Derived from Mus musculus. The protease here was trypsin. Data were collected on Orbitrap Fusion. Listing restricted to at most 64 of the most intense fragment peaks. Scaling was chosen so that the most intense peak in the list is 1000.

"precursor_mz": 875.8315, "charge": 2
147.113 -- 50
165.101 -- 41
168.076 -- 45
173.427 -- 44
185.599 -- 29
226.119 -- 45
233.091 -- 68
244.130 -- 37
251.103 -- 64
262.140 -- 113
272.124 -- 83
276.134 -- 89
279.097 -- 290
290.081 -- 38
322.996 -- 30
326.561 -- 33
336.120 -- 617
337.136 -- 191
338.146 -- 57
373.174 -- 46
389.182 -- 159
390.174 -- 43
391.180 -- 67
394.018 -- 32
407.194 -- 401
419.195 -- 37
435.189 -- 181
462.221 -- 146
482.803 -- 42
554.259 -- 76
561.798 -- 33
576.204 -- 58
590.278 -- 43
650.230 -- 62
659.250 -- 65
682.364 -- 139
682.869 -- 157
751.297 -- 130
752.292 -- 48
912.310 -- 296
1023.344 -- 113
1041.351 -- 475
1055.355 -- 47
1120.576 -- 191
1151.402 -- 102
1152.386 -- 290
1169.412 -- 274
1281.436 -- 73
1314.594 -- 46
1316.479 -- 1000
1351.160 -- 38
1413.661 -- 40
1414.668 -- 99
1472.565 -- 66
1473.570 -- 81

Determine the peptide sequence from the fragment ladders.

The precursor ion at m/z 875.8315 carries charge 2+, so its neutral mass is 1749.648 Da.

For the y series, read from the C-terminus and start from water plus a proton (19.018):
y1 147.113: +128.095 = K
y2 262.140: +115.027 = D
y3 391.180: +129.040 = E
y4 462.221: +71.041 = A
y5 590.278: +128.057 = Q
y6 751.297: +161.019 = C(+58.01)
y7 912.310: +161.013 = C(+58.01)
y8 1041.351: +129.041 = E
y9 1169.412: +128.061 = Q
y10 1316.479: +147.067 = F
y(n) 1472.565: +156.086 = maybe R, or G + V; order not shown
Delta mass, final y ion to intact peptide (MH+): 278.09 = maybe D + Y, or F + M, or M + M(+15.99); order not shown

The b ladder begins at 1.007 (a proton) and is read from the N-terminus:
b2 279.097: +278.090 = maybe D + Y, or F + M, or M + M(+15.99); order not shown
b3 336.120: +57.023 = G
b4 435.189: +99.069 = V

Sequence with mass gaps: [278.090 Da]GVFQEC(cm)C(cm)QAEDK.

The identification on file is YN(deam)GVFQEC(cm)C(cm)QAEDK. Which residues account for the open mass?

YN(deam) weighs 278.090, for the gap of 278.090.
Calculated mass 1749.650 Da; observed 1749.648 Da.

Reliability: 0.98
Peaks accounted for: 147.113 -> y1, 244.130 -> y2-H2O, 251.103 -> a2, 262.140 -> y2, 272.124 -> int(N(deam)GV), 276.134 -> int(FQ), 279.097 -> b2, 290.081 -> int(C(cm)Q), 336.120 -> b3, 373.174 -> y3-H2O, 391.180 -> y3, 407.194 -> a4, 419.195 -> int(N(deam)GVF), 435.189 -> b4, 462.221 -> y4, 576.204 -> y9-H2O++, 590.278 -> y5, 650.230 -> y10-NH3++, 751.297 -> y6, 912.310 -> y7, 1023.344 -> y8-H2O, 1041.351 -> y8, 1151.402 -> y9-H2O, 1152.386 -> y9-NH3, 1169.412 -> y9, 1316.479 -> y10, 1472.565 -> y12, 1473.570 -> y12 13C